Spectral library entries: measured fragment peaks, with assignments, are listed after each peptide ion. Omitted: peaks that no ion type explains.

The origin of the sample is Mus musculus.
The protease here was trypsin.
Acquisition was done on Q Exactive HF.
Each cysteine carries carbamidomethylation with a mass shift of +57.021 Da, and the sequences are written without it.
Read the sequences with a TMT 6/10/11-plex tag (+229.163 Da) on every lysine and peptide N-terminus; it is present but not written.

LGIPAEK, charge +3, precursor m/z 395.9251
141.102 / 211 <int. PA-CO>
169.097 / 77 <int. PA>
230.170 / 734 <intact tag>
315.259 / 179 <a1>
337.207 / 12 <y4^2+>
343.254 / 304 <b1>
359.250 / 13 <y1-NH3>
372.280 / 59 <a2>
376.276 / 492 <y1>
400.275 / 1000 <b2>
485.365 / 365 <a3>
487.308 / 67 <y2-H2O>
505.318 / 337 <y2>
513.360 / 487 <b3>
558.344 / 17 <y3-H2O>
576.355 / 349 <y3>
673.409 / 25 <y4>
Match confidence: secure